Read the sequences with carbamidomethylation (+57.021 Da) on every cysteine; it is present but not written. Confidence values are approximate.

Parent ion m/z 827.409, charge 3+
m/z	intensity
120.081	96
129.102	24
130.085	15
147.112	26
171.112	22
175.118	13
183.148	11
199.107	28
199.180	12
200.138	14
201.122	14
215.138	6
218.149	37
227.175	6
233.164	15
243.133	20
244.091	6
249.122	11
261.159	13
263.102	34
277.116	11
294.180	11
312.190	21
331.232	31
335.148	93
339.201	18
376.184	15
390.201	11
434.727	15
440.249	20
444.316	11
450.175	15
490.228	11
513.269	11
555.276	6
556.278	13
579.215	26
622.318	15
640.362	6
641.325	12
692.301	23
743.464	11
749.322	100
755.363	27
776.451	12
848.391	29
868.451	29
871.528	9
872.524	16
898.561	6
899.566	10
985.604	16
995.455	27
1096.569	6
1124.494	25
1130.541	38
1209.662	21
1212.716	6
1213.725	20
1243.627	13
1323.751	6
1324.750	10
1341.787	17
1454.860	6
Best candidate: NPQTTVNIFDLIEFVGIEDCR
Assignment confidence: confident
Also possible: none
PTMs: only the fixed ones
Calculated monoisotopic mass: 2479.2053 Da
Intensity explained: 60%
Bond coverage: 14 of 20
Fragment ions:
749.322	y6
120.081	immonium F
335.148	y2
1130.541	b10
263.102	int FD
868.451	b8
848.391	y7
995.455	y8
755.363	b7
579.215	y4
1124.494	y9
692.301	y5
171.112	int GI
243.133	int IE
233.164	int IF-CO
376.184	int IFD
450.175	y3
201.122	int TV
175.118	y1
1243.627	b11
261.159	int IF
641.325	b6
199.180	int LI-CO
390.201	int IEF
277.116	int EF
490.228	int NIFD
249.122	int EF-CO
227.175	int LI
215.138	int IE-CO

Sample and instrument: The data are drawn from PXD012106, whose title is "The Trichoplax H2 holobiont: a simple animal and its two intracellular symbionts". Sample origin: Trichoplax sp. H2. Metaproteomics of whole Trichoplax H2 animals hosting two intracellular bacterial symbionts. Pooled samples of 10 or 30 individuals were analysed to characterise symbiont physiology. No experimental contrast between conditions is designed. Sample details: material: whole animals. The proteins were cleaved with trypsin. Instrument: Q Exactive; fragmentation: HCD.